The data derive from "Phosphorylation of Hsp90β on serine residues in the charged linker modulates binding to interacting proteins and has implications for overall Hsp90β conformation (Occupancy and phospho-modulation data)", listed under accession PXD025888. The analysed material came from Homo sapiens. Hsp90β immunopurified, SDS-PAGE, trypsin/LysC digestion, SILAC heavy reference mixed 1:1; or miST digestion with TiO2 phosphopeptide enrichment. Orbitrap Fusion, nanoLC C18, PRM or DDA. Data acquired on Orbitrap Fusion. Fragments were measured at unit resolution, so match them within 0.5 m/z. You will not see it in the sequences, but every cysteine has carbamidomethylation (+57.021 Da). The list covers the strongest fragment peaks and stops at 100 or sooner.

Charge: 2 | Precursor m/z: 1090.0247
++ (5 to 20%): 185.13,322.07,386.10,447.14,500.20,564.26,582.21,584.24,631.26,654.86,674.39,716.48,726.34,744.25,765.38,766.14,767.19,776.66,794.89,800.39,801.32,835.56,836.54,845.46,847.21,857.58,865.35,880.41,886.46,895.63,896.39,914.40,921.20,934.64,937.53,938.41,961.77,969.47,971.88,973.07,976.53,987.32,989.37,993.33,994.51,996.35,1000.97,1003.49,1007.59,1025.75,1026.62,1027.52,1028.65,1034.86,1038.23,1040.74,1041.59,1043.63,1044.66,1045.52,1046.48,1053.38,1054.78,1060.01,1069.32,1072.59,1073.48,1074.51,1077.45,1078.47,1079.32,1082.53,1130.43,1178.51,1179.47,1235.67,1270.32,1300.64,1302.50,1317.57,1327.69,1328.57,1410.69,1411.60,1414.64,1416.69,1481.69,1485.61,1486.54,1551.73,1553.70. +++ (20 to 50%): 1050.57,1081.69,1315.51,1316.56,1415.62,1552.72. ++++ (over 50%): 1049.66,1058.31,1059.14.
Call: ELM[Oxidation]THHVHTYGLIMGGSNR[Label:13C(6)15N(4)]
Confidence: firm, 99%
Modified residues: oxidation on M3 and a heavy SILAC label on R19
Chemical formula: C86[13C]6H145N25[15N]4O28S2
Calculated mass: 2178.0338 Da
Mass error: +0.5 ppm
Explained intensity: 13%
Bond coverage: 14 of 18
Species: Homo sapiens
Observed mass: 2178.035 Da
Residues whose order the peaks leave open: L2-M3, T4-H5, S17-N18
Fragment ions:
  185.13 y1
  386.10 y3
  500.20 y5
  631.26 y6
  744.25 y7
  857.58 y8
  914.40 y9
  1077.45 y10
  1178.51 y11
  1315.51 y12
  1414.64 y13
  1551.73 y14
  895.63 y16^2
  1025.75 y18^2
  765.38 b6
  726.34 y7-H2O